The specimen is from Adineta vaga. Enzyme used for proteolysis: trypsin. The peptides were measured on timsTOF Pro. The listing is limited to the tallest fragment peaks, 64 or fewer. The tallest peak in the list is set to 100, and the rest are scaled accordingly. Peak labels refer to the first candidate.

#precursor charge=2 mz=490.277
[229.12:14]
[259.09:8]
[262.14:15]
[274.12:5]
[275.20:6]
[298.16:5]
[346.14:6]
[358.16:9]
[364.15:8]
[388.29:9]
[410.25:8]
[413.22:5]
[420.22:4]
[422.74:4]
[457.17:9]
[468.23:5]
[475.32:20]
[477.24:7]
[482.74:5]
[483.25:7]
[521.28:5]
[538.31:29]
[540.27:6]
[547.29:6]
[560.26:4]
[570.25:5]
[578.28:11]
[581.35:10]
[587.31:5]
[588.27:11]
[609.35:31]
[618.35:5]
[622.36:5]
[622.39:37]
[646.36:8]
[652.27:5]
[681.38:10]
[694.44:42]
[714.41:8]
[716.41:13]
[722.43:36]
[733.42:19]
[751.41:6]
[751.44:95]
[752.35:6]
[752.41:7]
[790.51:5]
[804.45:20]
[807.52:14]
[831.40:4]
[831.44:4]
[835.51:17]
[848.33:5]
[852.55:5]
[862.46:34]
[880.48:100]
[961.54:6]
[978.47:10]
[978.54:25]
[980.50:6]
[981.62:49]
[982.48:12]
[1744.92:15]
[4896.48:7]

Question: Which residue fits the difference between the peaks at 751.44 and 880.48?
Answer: Gap of 129.04 observed, consistent with residue mass 129.04 for glutamate (E).

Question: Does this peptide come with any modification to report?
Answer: The answer is no.

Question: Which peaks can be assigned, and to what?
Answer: 229.12: b2, 346.14: internal EFS-H2O, 358.16: b3, 364.15: internal EFS, 388.29: y3, 475.32: y4, 477.24: internal EFSL, 622.39: y5, 733.42: y6-H2O, 751.44: y6, 862.46: y7-H2O, 880.48: y7

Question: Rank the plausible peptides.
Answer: VEEFSLKK
Estimated confidence: 0.99

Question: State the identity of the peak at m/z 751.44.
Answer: The peak at m/z 751.44 comes from y6, that is, the last 6 residues (EFSLKK), charge 1+.